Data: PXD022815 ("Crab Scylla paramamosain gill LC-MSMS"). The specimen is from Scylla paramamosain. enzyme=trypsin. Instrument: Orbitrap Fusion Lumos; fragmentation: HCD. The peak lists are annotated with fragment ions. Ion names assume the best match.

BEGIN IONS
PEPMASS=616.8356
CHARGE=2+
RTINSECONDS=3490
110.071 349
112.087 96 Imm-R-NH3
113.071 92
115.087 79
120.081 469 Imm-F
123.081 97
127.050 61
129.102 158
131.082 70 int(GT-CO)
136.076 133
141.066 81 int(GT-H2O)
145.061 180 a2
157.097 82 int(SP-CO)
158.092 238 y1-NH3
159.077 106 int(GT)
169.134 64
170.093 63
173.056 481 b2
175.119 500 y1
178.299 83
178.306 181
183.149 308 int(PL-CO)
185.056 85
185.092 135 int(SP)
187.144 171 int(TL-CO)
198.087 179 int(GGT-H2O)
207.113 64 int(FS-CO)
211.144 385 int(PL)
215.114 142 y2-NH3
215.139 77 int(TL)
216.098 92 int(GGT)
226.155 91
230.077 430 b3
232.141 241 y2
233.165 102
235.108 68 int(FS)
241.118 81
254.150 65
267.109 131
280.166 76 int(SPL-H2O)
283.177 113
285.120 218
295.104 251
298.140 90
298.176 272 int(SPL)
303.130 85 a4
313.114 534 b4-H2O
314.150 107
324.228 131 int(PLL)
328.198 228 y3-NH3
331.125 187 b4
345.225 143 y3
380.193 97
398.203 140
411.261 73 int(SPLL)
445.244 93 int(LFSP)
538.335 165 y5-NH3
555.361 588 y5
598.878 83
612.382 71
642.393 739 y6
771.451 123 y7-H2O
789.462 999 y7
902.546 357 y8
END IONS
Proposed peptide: DGGTLFSPLLGR (99%)
Mods: none; Chemical formula: C55H89N15O17; Calculated mass: 1231.6561 Da; Mass error: +0.5 ppm; Cleavages seen: 9 of 11; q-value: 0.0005; Protein: Cubilin (O3P69_001286, A0AAW0URK2); Residues the ladder does not order: D1-G2, P8-L9